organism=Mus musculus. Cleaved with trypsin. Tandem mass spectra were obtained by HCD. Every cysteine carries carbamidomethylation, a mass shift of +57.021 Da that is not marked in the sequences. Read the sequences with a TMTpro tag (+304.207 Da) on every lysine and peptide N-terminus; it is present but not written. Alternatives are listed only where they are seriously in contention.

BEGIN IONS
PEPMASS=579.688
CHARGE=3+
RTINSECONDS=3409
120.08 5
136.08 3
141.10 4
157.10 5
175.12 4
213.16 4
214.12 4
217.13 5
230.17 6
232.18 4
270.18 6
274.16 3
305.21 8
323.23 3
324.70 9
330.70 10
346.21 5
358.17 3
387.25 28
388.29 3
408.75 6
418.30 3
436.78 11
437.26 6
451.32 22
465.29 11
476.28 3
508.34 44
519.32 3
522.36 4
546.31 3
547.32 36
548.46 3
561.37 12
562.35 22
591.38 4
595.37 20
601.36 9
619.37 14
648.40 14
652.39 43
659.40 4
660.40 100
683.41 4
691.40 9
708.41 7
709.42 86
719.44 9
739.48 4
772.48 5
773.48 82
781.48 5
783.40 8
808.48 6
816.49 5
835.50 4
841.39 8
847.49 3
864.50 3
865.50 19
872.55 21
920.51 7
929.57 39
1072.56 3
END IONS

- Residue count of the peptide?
  It has 13 residues.

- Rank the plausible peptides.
  GNALLVGVGGSGK - confident, 99%

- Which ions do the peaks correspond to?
  157.10 [internal VG], 213.16 [internal LV], 214.12 [internal GVG], 270.18 [internal LVG], 305.21 [whole tag], 346.21 [y5-H2O^2], 451.32 [y1], 476.28 [b2], 508.34 [y2], 519.32 [a3], 547.32 [b3], 595.37 [y3], 652.39 [y4], 660.40 [b4], 691.40 [y5-H2O], 709.42 [y5], 773.48 [b5], 808.48 [y6], 847.49 [y7-H2O], 865.50 [y7], 872.55 [b6], 929.57 [b7]

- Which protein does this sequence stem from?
  Dynein axonemal heavy chain 8 (Dnah8, Q91XQ0), residues 3055 to 3067 (other genes whose proteins hold it: 4).

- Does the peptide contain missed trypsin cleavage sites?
  None.